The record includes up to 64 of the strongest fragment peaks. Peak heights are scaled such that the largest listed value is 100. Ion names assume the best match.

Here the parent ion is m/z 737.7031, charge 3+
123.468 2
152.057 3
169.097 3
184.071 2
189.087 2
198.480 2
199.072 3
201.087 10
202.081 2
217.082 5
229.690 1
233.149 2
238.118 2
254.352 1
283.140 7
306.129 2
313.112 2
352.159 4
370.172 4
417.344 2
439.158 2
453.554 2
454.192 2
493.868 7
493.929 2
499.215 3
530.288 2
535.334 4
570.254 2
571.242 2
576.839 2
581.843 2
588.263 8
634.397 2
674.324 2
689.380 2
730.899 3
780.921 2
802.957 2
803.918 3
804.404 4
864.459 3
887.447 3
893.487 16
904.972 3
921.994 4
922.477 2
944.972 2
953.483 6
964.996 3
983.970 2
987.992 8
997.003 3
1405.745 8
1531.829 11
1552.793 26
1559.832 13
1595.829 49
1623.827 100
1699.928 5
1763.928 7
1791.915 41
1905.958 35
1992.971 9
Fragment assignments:
306.129	y3
588.263	y6
535.334	b5
634.397	b6
893.487	b9
581.843	b11 2+
1405.745	b13
1552.793	b14
1623.827	b15
1791.915	b17
1905.958	b18
953.483	b18 2+
1992.971	b19
997.003	b19 2+
201.087	y2-H2O
570.254	y6-H2O
571.242	y6-NH3
1559.832	b15-CH4SO
887.447	b17-H2O 2+
944.972	b18-NH3 2+
987.992	b19-H2O 2+
1595.829	a15
1763.928	a17
169.097	internal PA
184.071	internal NS-H2O
189.087	internal SE-CO
199.072	internal SE-H2O
202.081	internal NS
217.082	internal SE
283.140	internal PAN
370.172	internal PANS
499.215	internal PANSE
What it could be:
1) RPAPLVSGDLRENM[Oxidation]APANSEA [99%]
Modifications: oxidation on M14
Chemical formula: C91H151N29O33S
Error: +5.6 ppm
From protein: Rab11 family-interacting protein 1 (RAB11FIP1, Q6WKZ4)
Organism: Homo sapiens
Observed mass: 2210.087 Da
Stretches of unproven order: R1-L5, S7-D9, L10-R11, E12-N13, P16-A17, E20-A21

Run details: Organism(s): Homo sapiens. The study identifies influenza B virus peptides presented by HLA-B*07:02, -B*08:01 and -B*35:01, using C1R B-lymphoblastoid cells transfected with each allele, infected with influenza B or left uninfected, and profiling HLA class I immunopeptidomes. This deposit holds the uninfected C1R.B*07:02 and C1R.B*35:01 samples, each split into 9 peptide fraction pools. Conditions of this sample: strain: C1R.B*35:01; material: B-lymphoblastoid cells; genotype: transfected with HLA-B*35:01; treatment: uninfected; extract: HLA class I peptides immunopurified with W6/32 antibody; fraction: pool 6. The workflow contained no protease digestion step. The data come from Q Exactive.